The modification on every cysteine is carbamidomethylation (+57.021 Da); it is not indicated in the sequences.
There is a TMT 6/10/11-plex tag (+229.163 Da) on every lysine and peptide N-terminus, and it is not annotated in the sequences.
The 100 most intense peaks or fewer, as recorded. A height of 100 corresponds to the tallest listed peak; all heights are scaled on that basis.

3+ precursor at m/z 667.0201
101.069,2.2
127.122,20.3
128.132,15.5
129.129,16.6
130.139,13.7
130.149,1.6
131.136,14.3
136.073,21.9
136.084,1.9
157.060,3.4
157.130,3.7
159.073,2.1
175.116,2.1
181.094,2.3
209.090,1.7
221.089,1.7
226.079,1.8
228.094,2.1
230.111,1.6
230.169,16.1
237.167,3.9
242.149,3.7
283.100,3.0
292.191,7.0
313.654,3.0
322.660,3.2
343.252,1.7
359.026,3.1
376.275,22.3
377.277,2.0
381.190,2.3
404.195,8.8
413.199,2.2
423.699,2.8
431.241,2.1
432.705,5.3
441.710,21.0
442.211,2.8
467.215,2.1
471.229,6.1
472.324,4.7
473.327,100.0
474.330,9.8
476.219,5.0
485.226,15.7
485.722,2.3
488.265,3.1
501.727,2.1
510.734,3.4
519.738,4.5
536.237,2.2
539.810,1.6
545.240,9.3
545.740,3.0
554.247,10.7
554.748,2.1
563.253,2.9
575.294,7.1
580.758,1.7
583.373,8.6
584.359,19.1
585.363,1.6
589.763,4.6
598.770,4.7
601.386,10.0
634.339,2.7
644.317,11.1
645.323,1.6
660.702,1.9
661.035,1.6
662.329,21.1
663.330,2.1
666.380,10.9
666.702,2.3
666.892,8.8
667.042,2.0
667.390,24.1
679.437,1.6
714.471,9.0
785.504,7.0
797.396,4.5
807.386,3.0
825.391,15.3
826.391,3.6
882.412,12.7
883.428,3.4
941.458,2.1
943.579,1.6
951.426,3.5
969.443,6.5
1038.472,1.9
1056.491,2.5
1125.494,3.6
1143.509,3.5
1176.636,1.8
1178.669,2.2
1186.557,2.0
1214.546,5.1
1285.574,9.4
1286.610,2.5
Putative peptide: GGSGSSYGSSSAAIQPK (high, 99%)
PTMs: only the fixed ones
Chemical formula: C79[13C]8H141N21[15N]2O30
Monoisotopic mass: 1998.0424 Da
Protein match: WAS/WASL interacting protein family member 2 (WIPF2, A0A1D5PJQ6)
Protein's organism: Gallus gallus
Explained peaks: immonium Q = 101.069, reporter = 127.122, reporter = 128.132, reporter = 129.129, reporter = 130.139, reporter = 131.136, immonium Y = 136.073, SAA internal = 230.111, tag ion = 230.169, y2++ = 237.167, IQ internal = 242.149, y1 = 376.275, y1 isotope = 377.277, b3 = 431.241, y2 = 473.327, y2 isotope = 474.330, b4 = 488.265, b5 = 575.294, y3-H2O = 583.373, y3-NH3 = 584.359, y3-NH3 isotope = 585.363, y3 = 601.386, b6-H2O = 644.317, b6-H2O isotope = 645.323, b6 = 662.329, b6 isotope = 663.330, y4 = 714.471, y5 = 785.504, a7 = 797.396, b7-H2O = 807.386, b7 = 825.391, b7 isotope = 826.391, b8 = 882.412, y7 = 943.579, b9-H2O = 951.426, b9 = 969.443, b10-H2O = 1038.472, b11-H2O = 1125.494, b11 = 1143.509, a12 = 1186.557, b12 = 1214.546, b13 = 1285.574

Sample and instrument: Organism: Gallus gallus. Sample conditions: strain: specific-pathogen-free chicken; material: bursa of Fabricius; fraction: 5. Peptides were generated by digestion with trypsin. Data were collected with HCD fragmentation on Q Exactive Plus.